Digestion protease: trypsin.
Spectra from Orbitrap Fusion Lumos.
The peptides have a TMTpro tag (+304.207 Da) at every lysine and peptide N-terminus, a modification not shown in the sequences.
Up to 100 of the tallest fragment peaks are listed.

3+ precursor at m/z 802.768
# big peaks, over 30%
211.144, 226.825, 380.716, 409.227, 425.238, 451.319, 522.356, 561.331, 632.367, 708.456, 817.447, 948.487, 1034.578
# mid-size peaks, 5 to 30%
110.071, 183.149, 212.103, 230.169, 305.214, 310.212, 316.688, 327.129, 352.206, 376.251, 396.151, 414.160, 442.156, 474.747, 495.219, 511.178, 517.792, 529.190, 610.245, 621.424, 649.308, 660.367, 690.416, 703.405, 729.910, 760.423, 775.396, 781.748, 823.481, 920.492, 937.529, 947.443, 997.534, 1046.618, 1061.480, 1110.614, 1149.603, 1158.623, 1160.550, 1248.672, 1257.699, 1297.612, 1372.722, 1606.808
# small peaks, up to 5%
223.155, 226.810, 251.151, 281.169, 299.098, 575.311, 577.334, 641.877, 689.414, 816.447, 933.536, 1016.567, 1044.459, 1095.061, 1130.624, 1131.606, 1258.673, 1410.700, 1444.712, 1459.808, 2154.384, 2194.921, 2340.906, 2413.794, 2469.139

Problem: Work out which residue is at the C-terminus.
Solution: Lysine, written K.

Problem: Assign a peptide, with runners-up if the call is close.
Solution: AGGAAAGGMPLVDPNDSVAK [confident]

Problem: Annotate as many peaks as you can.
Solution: 817.447 b8, 948.487 b9, 522.356 y2, 451.319 y1, 1034.578 y7, 425.238 PLVD internal, 632.367 b5, 708.456 y4, 211.144 PL internal, 561.331 b4, 920.492 y6-NH3, 183.149 PL-CO internal, 703.405 b6, 621.424 y3, 1149.603 y8, 327.129 DPN internal, 517.792 y7 2+, 376.251 b1, 1158.623 b11, 414.160 PNDS internal, 1372.722 b13, 760.423 b7, 823.481 y5, 729.910 y11 2+, 310.212 PLV internal, 212.103 PN internal, 305.214 whole tag, 1248.672 y9, 1257.699 b12, 937.529 y6, 442.156 DPND internal, 575.311 y8 2+, 1016.567 y7-H2O, 1130.624 a11

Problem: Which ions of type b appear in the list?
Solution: b1, b4, b5, b6, b7, b8, b9, b11, b12 and b13.

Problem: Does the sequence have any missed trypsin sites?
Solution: None present.

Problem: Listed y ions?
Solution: y1, y2, y3, y4, y5, y6, y7, y8, y9 and y11.

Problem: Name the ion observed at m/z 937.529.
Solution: The peak at m/z 937.529 comes from y6, that is, the last 6 residues (NDSVAK), charge 1+.